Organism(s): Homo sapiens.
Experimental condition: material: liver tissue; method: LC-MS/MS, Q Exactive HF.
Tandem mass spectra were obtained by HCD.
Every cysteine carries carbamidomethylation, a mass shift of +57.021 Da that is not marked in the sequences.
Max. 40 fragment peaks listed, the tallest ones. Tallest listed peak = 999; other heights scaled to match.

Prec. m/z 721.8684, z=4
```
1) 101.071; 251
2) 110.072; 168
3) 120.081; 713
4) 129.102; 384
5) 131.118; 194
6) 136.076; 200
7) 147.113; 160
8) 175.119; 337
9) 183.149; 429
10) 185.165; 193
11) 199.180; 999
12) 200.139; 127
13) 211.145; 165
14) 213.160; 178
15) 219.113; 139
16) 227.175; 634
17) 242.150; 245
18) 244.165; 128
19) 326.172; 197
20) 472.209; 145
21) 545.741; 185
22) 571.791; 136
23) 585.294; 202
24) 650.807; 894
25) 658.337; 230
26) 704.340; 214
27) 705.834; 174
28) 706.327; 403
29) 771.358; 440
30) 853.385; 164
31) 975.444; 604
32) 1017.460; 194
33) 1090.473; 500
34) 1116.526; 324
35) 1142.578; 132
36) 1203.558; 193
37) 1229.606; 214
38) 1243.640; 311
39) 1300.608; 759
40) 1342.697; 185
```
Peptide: LLFLTHGESSTGVLQPLDGFGELCHR as its M+1 isotope, highly likely
PTMs: only the fixed ones
Molecular formula: C128H199N35O39S
Calculated mass: 2882.4385 Da
Bond coverage: 11 of 25
Source protein: Alanine--glyoxylate aminotransferase (AGXT, P21549)
Protein positions: 150-175
Protein's organism: Homo sapiens
Labelled peaks: 101.071: Imm-Q; 110.072: Imm-H; 120.081: Imm-F; 175.119: y1; 183.149: int(PL-CO); 185.165: int(VL-CO); 199.180: a2; 211.145: int(PL); 213.160: int(VL); 227.175: b2; 242.150: int(LQ); 326.172: int(PLD); 472.209: y3; 545.741: y9++; 585.294: y4; 650.807: y11++; 705.834: y12-H2O++; 706.327: y12-NH3++; 771.358: y6; 975.444: y8; 1090.473: y9; 1203.558: y10; 1243.640: b12; 1300.608: y11; 1342.697: b13